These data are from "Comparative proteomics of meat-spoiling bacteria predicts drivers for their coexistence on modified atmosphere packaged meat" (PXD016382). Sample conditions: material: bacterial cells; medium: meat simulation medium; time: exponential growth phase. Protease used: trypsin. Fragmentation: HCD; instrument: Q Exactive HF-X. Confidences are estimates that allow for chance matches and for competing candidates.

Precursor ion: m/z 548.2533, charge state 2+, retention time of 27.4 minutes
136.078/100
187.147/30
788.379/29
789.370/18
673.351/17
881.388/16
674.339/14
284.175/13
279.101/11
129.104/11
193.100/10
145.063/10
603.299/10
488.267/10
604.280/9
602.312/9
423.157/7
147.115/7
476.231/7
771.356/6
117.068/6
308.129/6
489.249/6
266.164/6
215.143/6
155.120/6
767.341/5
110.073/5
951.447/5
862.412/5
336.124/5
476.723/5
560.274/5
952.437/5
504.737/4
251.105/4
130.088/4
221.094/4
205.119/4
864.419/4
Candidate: SGYDANGFHK
Probability: 0.99
Modified residues: none
Theoretical neutral mass: 1094.4781 Da
Mass error: +12.7 ppm
Protein: Peptidoglycan DD-metalloendopeptidase family protein (RAK27_03145, A0AAW9JQR9)
Location: 306-315
Protein's organism: Carnobacterium maltaromaticum
Neutral mass: 1094.492 Da
Residues the ladder does not order: G7-F8
Identified fragments: 136.078: imm Y; 788.379: y7+; 673.351: y6+; 284.175: y2+; 279.101: int YD; 129.104: y1-H2O+; 193.100: int GY-CO; 145.063: b2+; 488.267: y4+; 602.312: y5+; 423.157: b4+; 147.115: y1+; 476.231: y8++; 771.356: y7-NH3+; 117.068: a2+; 308.129: b3+; 266.164: y2-H2O+; 110.073: imm H; 951.447: y8+; 336.124: int GYD; 504.737: y9++; 251.105: int YD-CO; 130.088: y1-NH3+; 221.094: int GY